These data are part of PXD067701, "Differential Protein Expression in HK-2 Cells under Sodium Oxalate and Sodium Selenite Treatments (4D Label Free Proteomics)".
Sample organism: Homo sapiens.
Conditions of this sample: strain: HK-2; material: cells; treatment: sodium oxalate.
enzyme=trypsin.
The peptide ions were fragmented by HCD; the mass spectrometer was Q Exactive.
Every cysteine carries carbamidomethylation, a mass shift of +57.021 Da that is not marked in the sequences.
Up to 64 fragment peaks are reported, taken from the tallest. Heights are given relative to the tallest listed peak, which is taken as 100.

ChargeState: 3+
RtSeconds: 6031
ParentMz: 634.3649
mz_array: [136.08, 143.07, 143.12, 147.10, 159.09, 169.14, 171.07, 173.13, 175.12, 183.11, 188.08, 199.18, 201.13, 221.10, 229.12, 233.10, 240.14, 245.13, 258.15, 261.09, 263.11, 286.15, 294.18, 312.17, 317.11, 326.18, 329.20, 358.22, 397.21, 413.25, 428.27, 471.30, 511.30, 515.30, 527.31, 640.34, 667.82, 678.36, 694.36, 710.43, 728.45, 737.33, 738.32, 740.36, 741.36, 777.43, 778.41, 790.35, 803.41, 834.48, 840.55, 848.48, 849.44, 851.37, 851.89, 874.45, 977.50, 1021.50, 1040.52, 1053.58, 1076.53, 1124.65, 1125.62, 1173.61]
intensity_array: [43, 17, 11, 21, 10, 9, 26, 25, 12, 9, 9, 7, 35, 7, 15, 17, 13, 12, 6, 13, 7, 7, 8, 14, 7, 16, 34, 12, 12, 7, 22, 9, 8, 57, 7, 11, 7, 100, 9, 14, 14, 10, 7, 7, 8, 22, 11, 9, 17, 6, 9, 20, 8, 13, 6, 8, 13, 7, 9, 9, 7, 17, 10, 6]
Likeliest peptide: EKPFLLPVEAVYSVPGR
Match probability: 99%
Calculated monoisotopic mass: 1900.0458 Da
Protein match: Elongation factor Tu, mitochondrial (TUFM, P49411)
Protein positions: 258-274
Precursor neutral mass: 1900.073 Da
Specificity: one end was not made by the enzyme
Fragment assignments:
mz,ion
175.12,y1
329.20,y3
428.27,y4
515.30,y5
258.15,y5^2
678.36,y6
777.43,y7
848.48,y8
977.50,y9
1173.61,y11
728.45,b6
413.25,b7^2
1053.58,b9
527.31,b9^2
1124.65,b10
312.17,y3-17
240.14,b2-18
710.43,b6-18
201.13,int. VE-28
229.12,int. VE
245.13,int. PF
358.22,int. PFL
471.30,int. PFLL
136.08,Y immonium